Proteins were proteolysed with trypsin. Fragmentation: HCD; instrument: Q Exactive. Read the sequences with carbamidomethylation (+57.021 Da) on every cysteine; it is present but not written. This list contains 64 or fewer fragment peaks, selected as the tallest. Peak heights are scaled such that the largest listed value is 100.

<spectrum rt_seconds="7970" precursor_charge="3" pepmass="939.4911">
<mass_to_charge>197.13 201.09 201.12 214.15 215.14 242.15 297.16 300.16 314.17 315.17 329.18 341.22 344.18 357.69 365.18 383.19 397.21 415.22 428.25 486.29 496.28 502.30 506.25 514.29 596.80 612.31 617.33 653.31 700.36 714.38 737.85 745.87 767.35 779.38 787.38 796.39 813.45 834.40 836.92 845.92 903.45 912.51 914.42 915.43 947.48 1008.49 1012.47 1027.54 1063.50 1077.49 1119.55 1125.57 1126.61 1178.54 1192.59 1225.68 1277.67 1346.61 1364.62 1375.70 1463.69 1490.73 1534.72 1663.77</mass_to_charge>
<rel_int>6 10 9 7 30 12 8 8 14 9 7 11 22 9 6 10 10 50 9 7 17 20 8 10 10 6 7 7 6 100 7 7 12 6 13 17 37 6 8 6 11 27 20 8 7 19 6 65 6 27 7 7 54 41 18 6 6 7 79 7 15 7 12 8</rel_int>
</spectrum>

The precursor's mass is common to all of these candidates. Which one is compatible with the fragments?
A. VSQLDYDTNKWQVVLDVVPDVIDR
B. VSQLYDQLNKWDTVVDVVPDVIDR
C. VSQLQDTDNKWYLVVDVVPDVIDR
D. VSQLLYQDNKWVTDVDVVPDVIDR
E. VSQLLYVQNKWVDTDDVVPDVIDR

Candidate B: VSQLYDQLNKWDTVVDVVPDVIDR. Matched fragment ions of the b and y series: 9 for A, 18 for B, 13 for C, 13 for D and 9 for E.

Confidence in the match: confident, 99%
Fragment matches:
197.13: internal VP
201.12: internal TV
214.15: internal QL-CO
242.15: internal QL
297.16: b(3)-H2O
314.17: internal VVD
315.17: b(3)
329.18: internal SQL
357.69: y(6)²⁺
415.22: internal DTVV
428.25: b(4)
502.30: y(4)
617.33: y(5)
714.38: y(6)
745.87: b(12)²⁺
787.38: b(13)-H2O²⁺
796.39: b(13)²⁺
813.45: y(7)
834.40: b(7)
836.92: b(14)-H2O²⁺
845.92: b(14)²⁺
912.51: y(8)
947.48: b(8)
1027.54: y(9)
1126.61: y(10)
1225.68: y(11)
1375.70: b(11)
1490.73: b(12)